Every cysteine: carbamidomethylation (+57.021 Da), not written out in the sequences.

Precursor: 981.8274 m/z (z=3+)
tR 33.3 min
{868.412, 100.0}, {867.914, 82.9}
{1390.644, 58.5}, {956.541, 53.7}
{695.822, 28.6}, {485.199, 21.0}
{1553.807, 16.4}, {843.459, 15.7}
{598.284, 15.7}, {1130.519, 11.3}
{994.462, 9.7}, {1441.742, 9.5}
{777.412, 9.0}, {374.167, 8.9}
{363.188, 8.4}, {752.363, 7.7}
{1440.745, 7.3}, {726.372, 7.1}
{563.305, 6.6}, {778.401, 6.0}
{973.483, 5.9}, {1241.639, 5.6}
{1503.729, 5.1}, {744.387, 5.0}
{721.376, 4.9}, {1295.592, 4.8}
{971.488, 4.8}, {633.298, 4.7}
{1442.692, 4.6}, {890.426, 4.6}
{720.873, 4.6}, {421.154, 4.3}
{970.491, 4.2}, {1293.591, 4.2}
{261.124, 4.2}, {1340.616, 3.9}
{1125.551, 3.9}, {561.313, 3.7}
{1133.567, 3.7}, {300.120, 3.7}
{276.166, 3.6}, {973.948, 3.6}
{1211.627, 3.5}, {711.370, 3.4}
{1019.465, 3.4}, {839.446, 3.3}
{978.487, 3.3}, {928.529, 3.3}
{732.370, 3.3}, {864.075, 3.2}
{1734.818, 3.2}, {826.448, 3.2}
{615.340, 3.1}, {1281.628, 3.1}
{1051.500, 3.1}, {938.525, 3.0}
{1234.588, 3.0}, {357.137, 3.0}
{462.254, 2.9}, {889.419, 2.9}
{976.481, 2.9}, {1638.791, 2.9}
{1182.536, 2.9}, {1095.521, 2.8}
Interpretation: KTGGATVEVIPSDGQLPYCMLYTVSEK 90%
Chemical formula: C129H207N31O43S2
Precursor error: +6.7 ppm
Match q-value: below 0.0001
Assignments: y3 = 363.188; y4 = 462.254; y5 = 563.305; y6 = 726.372; y7 = 839.446; y8 = 970.491; y9 = 1130.519; y10 = 1293.591; y11 = 1390.644; y11²⁺ = 695.822; y12 = 1503.729; y12²⁺ = 752.363; y17²⁺ = 994.462; b7 = 615.340; b8 = 744.387; b9 = 843.459; b10 = 956.541; b15 = 1440.745; b15²⁺ = 720.873; b16 = 1553.807; b16²⁺ = 777.412; b10-H2O = 938.525; b19-H2O²⁺ = 978.487; int(PY) = 261.124; int(PSD) = 300.120; int(PSDG) = 357.137; int(PYC) = 421.154; int(PSDGQ) = 485.199; int(PSDGQL) = 598.284; b15²⁺ M+1 = 721.376; y8 M+1 = 971.488; b15 M+1 = 1441.742

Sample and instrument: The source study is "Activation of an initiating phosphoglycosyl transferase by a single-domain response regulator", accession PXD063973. Taxon: Myxococcus xanthus DK 1622. Cleaved with trypsin. Tandem mass spectra were obtained on Orbitrap Exploris 480 by means of HCD fragmentation.